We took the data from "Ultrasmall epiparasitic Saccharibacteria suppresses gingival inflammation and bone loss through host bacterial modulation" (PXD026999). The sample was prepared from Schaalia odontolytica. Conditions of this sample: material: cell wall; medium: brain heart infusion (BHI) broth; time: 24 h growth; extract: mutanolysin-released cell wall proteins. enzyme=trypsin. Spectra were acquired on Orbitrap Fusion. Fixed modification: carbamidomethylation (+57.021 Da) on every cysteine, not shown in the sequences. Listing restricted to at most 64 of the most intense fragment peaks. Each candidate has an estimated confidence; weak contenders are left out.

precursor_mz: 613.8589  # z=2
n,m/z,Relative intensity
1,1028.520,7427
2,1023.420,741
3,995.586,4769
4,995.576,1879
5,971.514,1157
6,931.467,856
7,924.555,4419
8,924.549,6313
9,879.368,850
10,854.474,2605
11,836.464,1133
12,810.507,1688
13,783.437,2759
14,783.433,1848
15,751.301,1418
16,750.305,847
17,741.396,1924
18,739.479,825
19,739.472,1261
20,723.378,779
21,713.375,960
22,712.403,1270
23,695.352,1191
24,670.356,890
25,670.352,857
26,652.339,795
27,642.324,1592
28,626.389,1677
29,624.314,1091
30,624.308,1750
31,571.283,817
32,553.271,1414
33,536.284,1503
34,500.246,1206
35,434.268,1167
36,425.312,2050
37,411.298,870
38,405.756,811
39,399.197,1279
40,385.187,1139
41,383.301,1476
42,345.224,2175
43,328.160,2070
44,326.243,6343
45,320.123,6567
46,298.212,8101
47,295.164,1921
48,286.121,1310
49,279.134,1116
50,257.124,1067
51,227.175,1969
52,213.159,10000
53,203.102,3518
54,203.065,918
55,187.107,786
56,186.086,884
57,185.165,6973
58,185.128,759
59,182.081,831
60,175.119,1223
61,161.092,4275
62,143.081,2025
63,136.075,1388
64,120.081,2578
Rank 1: VIIVGSGLAGGAAAA [99%]
Calculated monoisotopic mass: 1225.7030 Da; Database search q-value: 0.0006; Residues whose order the peaks leave open: V1-I2, G5-G7
Matched peaks: 143.081 y(2)-H2O, 161.092 y(2), 185.165 a(2), 186.086 internal-AGG, 213.159 b(2), 257.124 internal-AGGA, 326.243 b(3), 425.312 b(4), 626.389 b(7), 739.472 b(8), 810.507 b(9), 924.549 b(11), 995.586 b(12)